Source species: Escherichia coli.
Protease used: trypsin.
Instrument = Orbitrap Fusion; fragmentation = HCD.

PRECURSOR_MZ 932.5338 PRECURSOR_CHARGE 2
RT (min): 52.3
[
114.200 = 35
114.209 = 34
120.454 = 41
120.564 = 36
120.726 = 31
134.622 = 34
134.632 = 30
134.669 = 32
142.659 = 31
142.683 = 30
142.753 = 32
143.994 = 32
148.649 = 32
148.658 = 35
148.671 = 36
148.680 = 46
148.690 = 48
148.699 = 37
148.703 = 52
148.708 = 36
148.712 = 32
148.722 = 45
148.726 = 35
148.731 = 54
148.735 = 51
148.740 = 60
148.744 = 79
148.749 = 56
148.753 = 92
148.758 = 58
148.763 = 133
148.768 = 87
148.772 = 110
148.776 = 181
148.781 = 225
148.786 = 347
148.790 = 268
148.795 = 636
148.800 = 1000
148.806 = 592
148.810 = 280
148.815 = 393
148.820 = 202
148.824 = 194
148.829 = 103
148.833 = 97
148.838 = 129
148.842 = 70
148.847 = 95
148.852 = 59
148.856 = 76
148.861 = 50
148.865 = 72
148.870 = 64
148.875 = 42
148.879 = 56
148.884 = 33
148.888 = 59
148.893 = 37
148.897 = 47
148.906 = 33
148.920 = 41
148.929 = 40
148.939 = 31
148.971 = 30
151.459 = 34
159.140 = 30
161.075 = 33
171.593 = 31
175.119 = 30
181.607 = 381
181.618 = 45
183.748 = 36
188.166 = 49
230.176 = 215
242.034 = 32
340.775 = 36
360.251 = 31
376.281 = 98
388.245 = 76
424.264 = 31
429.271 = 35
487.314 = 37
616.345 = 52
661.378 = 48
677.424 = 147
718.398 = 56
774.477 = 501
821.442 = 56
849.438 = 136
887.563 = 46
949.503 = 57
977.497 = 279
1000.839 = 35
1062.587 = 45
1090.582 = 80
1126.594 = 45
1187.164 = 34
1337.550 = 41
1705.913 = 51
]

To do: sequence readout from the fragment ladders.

Precursor m/z 932.5338, charge 2+, neutral mass 1863.053 Da.

y series, C-terminal residue first, counted from water plus a proton (19.018):
y1 376.281: +357.263 = K(+229.16)
y ion 677.424: +301.143 = unidentified residues
y ion 774.477: +97.053 = P
y ion 887.563: +113.086 = L/I
From the last y ion to the intact peptide (MH+): 976.50 = unidentified residues

b ladder as read from the N-terminus, with a proton (1.007) as the base:
b2 388.245: +387.238 = a gap (could be A + S, or G + T, after taking off the terminal +229.16, in either order)
b3 487.314: +99.069 = V
b5 661.378: +174.064 = possibly S + S
b6 718.398: +57.020 = G
b7 849.438: +131.040 = M
b8 977.497: +128.059 = Q
b9 1090.582: +113.085 = L/I

Result: [387.238]V[174.064]GMQLP[301.143]K(+229.16), incomplete where a mass is shown. I and L are not distinguished.

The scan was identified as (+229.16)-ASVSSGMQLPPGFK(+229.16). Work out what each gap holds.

Gap 387.238 -> (+229.16)-AS (387.232)
Gap 174.064 -> SS (174.064)
Gap 301.143 -> PGF (301.143)
The peptide's calculated mass is 1863.033 Da.

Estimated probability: 0.99
Annotation: 376.28 y1, 677.42 y4, 774.48 y5, 887.56 y6, 388.25 b2, 487.31 b3, 661.38 b5, 718.40 b6, 849.44 b7, 977.50 b8, 1090.58 b9, 360.25 a2, 821.44 a7, 949.50 a8, 1062.59 a9